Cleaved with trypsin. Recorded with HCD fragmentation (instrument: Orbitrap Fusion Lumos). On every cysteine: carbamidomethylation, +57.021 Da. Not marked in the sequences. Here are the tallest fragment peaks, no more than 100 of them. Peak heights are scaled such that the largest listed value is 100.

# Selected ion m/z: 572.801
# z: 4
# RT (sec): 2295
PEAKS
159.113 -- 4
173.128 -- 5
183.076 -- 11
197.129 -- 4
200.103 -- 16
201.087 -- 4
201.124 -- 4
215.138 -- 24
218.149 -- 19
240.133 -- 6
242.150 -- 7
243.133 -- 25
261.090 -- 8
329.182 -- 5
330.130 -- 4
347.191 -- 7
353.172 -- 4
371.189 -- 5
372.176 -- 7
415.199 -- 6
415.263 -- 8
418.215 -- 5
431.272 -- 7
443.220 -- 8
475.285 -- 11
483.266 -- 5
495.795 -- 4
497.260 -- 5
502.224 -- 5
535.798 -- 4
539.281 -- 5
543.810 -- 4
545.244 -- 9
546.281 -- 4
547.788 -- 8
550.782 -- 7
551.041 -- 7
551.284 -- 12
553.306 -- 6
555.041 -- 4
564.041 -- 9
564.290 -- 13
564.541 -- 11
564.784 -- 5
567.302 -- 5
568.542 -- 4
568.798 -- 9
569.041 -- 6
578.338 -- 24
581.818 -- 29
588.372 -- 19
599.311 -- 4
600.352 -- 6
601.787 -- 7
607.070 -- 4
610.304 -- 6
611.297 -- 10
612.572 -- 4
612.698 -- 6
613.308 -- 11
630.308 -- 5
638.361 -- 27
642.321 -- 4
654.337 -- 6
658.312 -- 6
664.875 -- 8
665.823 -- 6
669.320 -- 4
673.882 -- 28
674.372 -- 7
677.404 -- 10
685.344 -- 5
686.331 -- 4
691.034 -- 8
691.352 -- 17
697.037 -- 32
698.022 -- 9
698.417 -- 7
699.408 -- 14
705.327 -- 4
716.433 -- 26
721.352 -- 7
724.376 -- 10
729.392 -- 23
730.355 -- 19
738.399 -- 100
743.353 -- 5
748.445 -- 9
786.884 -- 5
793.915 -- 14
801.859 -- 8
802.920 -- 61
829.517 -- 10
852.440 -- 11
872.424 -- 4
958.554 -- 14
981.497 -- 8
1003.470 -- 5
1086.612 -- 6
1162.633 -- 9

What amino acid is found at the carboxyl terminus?
Lysine, K.

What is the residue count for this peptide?
It contains 19 residues.

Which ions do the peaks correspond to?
{"y17+++": 697.037, "y6": 716.433, "y2": 218.149, "y5": 588.372, "b2": 200.103, "y6-NH3": 699.408, "y8": 958.554, "y4": 475.285, "b2-NH3": 183.076, "y7": 829.517, "parent-NH3++++ iso1": 568.798, "b9++": 545.244, "b4": 443.220, "y11++": 664.875, "y7++": 415.263, "y3": 347.191, "b10++": 601.787, "y6-H2O": 698.417, "b11++": 665.823, "y16+++": 654.337, "y10++": 600.352, "y9": 1086.612, "b7++": 415.199, "y3-H2O": 329.182, "internal EIQ": 371.189, "b13++": 786.884, "y18++++": 555.041, "y2-NH3": 201.124, "y9++": 543.810, "parent-NH3++++": 568.542}

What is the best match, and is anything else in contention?
1. AQKDEEKMEIQEIQLKEAK: 0.99